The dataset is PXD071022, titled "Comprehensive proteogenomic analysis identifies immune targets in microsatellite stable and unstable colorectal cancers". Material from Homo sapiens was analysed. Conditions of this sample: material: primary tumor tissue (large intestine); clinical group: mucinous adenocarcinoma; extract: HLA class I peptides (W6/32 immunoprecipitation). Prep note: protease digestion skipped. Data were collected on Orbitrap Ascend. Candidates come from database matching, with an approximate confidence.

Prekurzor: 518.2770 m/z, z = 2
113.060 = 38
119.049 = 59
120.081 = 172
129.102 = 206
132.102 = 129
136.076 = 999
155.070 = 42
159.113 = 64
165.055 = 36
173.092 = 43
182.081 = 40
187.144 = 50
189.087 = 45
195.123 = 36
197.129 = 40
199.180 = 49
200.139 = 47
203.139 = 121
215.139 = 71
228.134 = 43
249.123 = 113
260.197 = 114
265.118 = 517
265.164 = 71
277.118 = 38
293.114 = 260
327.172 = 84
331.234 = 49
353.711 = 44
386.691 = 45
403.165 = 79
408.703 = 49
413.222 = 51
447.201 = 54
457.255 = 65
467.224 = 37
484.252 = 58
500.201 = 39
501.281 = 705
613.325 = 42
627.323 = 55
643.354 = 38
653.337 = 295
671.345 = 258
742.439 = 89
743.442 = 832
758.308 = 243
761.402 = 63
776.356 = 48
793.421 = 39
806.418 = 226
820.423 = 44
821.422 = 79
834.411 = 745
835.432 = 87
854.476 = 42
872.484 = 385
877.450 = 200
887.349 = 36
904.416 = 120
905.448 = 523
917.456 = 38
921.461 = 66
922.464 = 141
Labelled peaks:
* 132.102 = y1
* 260.197 = y2
* 331.234 = y3
* 743.442 = y7
* 872.484 = y8
* 293.114 = b2
* 776.356 = b7
* 854.476 = y8-H2O
* 265.118 = a2
* 136.076 = imm. Y
Rank 1: YEGQNLAKI (almost certain)
PTMs: none; Theoretical neutral mass: 1034.5397 Da; Cleavages seen: 5 of 8; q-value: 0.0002; From protein: Diacylglycerol kinase alpha (DGKA, P23743); Taxon: Homo sapiens; Precursor neutral mass: 1034.539 Da; Order taken from the database: G3-L6